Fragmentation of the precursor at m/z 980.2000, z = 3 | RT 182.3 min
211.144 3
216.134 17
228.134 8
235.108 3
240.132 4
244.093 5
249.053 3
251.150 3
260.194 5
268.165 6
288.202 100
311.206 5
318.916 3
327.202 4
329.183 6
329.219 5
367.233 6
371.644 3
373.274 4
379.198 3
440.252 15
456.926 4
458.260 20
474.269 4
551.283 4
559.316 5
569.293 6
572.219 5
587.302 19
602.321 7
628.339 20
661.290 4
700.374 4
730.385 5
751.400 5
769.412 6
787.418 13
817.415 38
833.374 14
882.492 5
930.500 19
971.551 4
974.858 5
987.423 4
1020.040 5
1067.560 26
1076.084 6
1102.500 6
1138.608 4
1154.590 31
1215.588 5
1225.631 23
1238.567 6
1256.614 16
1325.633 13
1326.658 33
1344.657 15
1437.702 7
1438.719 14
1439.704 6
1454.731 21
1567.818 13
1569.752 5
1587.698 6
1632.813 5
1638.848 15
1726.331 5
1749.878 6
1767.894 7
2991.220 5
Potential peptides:
#1 LSKEETVLATVQALQTASHLSQQADLR isolated at M+1 (confidence 90%)
Mods: none
Matched intensity: 66%
Backbone bonds with an ion: 18 of 26
Protein: Dolichyl-diphosphooligosaccharide--protein glycosyltransferase subunit 2 (RPN2, P04844)
Location: 152-178
Observed mass: 2937.578 Da (M+1 peak)
Order not fixed by the main ion series: L1-K3, T6-V7, L8-A9, T10-Q12, A24-D25, L26-R27
Labelled peaks:
ion	m/z
int. SK	216.134
int. VQ	228.134
int. HL	251.150
y2+	288.202
b3-H2O+	311.206
int. TVQ	329.183
b3+	329.219
b4-H2O+	440.252
b4+	458.260
y4+	474.269
b5-H2O+	569.293
b5+	587.302
y5+	602.321
y6+	730.385
b7-H2O+	769.412
b7+	787.418
y7+	817.415
b8-H2O+	882.492
y8+	930.500
b9+	971.551
y9+	1067.560
y20++	1076.084
y10+	1154.590
y11+	1225.631
y12+	1326.658
y13-NH3+	1437.702
y13+	1454.731
y14+	1567.818
y15+	1638.848
y16-NH3+	1749.878

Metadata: Sample from Homo sapiens. Colon mucosa biopsies from ulcerative colitis patients (non-inflamed tissue) and healthy controls were profiled by label-free proteomics to study the host-microbial interacting surface. Ten patients and ten controls were sampled, and each biopsy was analysed in technical triplicate in one batch. Sample conditions: material: colon mucosa biopsy (sigmoid); clinical group: ulcerative colitis (non-inflamed tissue); method: nanoLC C18, Q Exactive Plus, positive DDA, label-free. enzyme=trypsin. The method of fragmentation was HCD.